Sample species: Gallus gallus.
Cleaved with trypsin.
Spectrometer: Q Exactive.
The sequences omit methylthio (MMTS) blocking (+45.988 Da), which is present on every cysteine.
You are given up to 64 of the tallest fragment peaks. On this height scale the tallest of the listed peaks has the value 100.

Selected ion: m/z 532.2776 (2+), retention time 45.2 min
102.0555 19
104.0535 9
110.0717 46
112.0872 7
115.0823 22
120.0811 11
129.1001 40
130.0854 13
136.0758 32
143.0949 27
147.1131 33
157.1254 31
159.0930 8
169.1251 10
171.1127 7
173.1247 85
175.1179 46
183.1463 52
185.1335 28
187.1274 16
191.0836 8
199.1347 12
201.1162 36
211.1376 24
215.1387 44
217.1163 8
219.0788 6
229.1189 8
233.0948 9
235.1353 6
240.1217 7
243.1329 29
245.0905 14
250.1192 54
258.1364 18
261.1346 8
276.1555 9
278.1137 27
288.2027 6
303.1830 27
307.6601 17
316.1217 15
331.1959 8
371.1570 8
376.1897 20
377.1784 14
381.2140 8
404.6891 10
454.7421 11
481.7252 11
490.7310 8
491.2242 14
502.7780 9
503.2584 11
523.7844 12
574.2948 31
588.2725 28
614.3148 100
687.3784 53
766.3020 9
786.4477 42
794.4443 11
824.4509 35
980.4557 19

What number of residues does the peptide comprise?
The peptide is 9 residues long.

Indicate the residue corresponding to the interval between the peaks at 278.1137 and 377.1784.
Difference 99.0647, in line with valine (V) (residue mass 99.0684).

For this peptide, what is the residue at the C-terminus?
The residue is arginine (R).

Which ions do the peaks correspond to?
m/z 175.1179: y1
m/z 503.2584: y4
m/z 574.2948: y5
m/z 687.3784: y6
m/z 786.4477: y7
m/z 278.1137: b2
m/z 377.1784: b3
m/z 250.1192: a2
m/z 102.0555: imm. E
m/z 112.0872: imm. R-NH3
m/z 136.0758: imm. Y

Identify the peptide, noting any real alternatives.
#1 NYVLAAEQR: 99%